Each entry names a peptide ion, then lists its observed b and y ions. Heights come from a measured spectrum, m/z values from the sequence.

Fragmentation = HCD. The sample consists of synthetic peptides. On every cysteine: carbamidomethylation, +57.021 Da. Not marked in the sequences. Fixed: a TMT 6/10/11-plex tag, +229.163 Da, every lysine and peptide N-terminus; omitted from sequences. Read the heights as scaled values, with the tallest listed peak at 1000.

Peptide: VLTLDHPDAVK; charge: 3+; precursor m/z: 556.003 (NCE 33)
329.239;70 b1
376.276;310 y1
379.734;450 y5++
442.323;70 b2
448.264;80 y6++
454.774;290 b6++
475.344;180 y2
503.300;20 b7++
505.777;10 y7++
543.370;120 b3
546.381;420 y3
560.814;210 b8++
596.332;90 b9++
612.843;10 y9++
645.866;40 b10++
656.454;80 b4
661.408;330 y4
669.385;30 y10++
758.461;640 y5
771.481;1000 b5
895.520;10 y6
908.540;190 b6

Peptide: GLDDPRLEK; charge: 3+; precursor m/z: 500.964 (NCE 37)
287.192;20 b1
376.276;30 y1
400.276;10 b2
436.282;1000 y5++
505.318;30 y2
515.303;80 b3
618.402;60 y3
630.330;440 b4

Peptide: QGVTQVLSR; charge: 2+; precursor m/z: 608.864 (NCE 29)
175.119;650 y1
262.151;90 y2
358.229;600 b1
375.235;90 y3
415.250;110 b2
514.319;290 b3
615.366;120 b4
703.410;160 y6
743.425;470 b5
842.493;740 b6
859.500;1000 y8
955.577;390 b7
1042.609;390 b8

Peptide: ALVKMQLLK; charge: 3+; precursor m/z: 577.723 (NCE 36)
301.207;550 b1
376.276;800 y1
414.291;500 b2
435.812;550 b4++
489.360;650 y2
501.333;400 b5++
513.360;350 b3
565.362;1000 b6++
602.444;500 y3
609.904;450 y6++
621.904;800 b7++
659.438;500 y7++
678.446;550 b8++
715.980;700 y8++
730.502;350 y4
861.543;450 y5
870.618;50 b4
1001.658;50 b5
1129.717;100 b6
1218.801;50 y6
1242.801;100 b7

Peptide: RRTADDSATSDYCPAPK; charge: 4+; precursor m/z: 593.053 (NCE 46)
237.168;110 y2++
271.690;10 b2++
315.509;20 b6+++
344.519;10 b7+++
357.732;30 b4++
376.276;280 y1
386.271;20 b1
415.246;290 b5++
472.759;380 b6++
473.328;1000 y2
516.275;60 b7++
544.366;90 y3
551.794;80 b8++
602.318;30 b9++
641.418;140 y4
645.834;50 b10++
703.347;490 b11++
784.879;20 b12++
829.484;10 b5

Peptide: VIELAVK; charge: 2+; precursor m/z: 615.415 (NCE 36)
329.239;1000 b1
376.276;840 y1
442.323;410 b2
475.344;410 y2
546.381;520 y3
571.365;440 b3
659.465;340 y4
684.449;340 b4
755.486;320 b5
788.508;440 y5
854.555;180 b6
901.592;770 y6

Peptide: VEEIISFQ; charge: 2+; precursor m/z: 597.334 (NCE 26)
147.076;1000 y1
294.145;410 y2
381.177;130 y3
587.324;190 b3
700.408;770 b4
813.492;840 b5
900.524;810 b6
1047.592;220 b7

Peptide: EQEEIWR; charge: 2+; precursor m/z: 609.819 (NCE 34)
175.119;900 y1
359.213;290 b1
361.198;90 y2
474.282;340 y3
487.271;140 b2
603.325;230 y4
616.314;370 b3
732.367;70 y5
745.357;1000 b4
858.441;780 b5
860.426;250 y6
1044.520;230 b6

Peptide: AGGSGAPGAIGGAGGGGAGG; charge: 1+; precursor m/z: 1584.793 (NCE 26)
415.250;30 b3
502.282;40 b4
559.304;60 b5
617.264;100 y10
630.341;470 b6
727.394;30 b7
730.348;50 y11
784.415;80 b8
855.452;330 b9
955.459;1000 y14
968.536;740 b10
1025.558;170 b11
1026.496;60 y15
1082.579;130 b12
1083.518;100 y16
1153.616;240 b13
1210.638;80 b14
1227.571;40 y18
1267.659;100 b15
1284.593;190 y19
1324.681;110 b16
1381.702;70 b17
1452.739;240 b18
1509.761;70 b19

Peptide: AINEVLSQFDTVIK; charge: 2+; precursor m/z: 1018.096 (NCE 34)
301.207;455 b1
376.276;1000 y1
414.291;455 b2
489.360;636 y2
528.334;182 b3
588.428;91 y3
657.377;727 b4
689.476;636 y4
756.445;909 b5
804.503;273 y5
869.529;727 b6
951.571;273 y6
956.561;364 b7
1079.630;91 y7
1084.620;182 b8
1166.662;455 y8
1231.688;91 b9
1279.746;636 y9
1346.715;364 b10
1378.814;182 y10
1621.900;182 y12
1659.916;91 b13

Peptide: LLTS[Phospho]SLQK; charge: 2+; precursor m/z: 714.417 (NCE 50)
343.254;1000 b1
376.276;400 y1
456.338;280 b2
504.334;110 y2
557.386;70 b3
617.418;40 y3
704.450;60 y4

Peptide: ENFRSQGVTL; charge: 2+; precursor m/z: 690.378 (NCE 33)
132.102;80 y1
233.150;720 y2
332.218;20 y3
359.213;300 b1
432.232;150 b5++
473.256;160 b2
496.262;150 b6++
511.275;20 y9++
517.298;20 y5
524.772;260 b7++
574.307;690 b8++
604.330;20 y6
620.324;100 b3
624.830;1000 b9++
760.431;70 y7
776.425;70 b4
907.500;60 y8
991.516;40 b6
1021.543;190 y9
1048.537;40 b7
1147.606;100 b8